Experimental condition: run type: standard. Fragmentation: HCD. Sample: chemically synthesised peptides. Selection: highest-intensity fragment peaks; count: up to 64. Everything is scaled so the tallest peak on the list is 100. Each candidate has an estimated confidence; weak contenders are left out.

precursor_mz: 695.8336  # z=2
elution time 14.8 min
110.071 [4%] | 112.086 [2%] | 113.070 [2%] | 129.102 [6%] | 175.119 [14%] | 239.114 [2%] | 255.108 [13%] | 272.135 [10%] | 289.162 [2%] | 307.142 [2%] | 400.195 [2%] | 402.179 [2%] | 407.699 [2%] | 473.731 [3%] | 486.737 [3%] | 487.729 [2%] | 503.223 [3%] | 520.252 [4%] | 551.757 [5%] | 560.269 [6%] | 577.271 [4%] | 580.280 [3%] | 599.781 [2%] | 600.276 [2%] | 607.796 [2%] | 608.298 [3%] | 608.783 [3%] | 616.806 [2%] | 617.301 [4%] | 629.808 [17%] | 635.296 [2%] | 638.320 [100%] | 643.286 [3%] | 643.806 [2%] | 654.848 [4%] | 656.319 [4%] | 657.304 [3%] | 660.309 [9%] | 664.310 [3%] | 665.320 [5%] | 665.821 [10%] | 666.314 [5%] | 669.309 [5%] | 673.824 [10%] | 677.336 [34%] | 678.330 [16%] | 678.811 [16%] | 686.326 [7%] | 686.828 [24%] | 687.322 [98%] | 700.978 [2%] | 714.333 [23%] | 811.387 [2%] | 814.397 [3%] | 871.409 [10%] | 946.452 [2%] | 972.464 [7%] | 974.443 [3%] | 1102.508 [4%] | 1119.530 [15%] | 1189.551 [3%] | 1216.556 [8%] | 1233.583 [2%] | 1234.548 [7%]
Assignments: 110.071 Imm-H | 112.086 Imm-R-NH3 | 175.119 y1 | 255.108 b2-NH3 | 272.135 b2 | 289.162 y2 | 400.195 y3-NH3 | 402.179 b3-NH3 | 407.699 y6++ | 486.737 y8++ | 487.729 b8++ | 503.223 b4-NH3 | 520.252 b4 | 551.757 b9++ | 560.269 y9++ | 577.271 b5 | 580.280 y4 | 599.781 b10-H2O++ | 608.783 b10++ | 629.808 y10-NH3++ | 638.320 y10++ | 660.309 y5-NH3 | 677.336 y5 | 686.828 prec-H2O++ | 687.322 prec-NH3++ | 714.333 b6 | 811.387 b7 | 814.397 y6 | 871.409 y7 | 946.452 a8 | 972.464 y8 | 974.443 b8 | 1102.508 b9 | 1119.530 y9 | 1216.556 b10
Best candidate: DRFTGHPYQNR
Match confidence: near certain
Also possible: n/a
Mods: none
Chemical formula: C60H87N21O18
Theoretical neutral mass: 1389.6538 Da
Error: -0.8 ppm
Precursor neutral mass: 1389.653 Da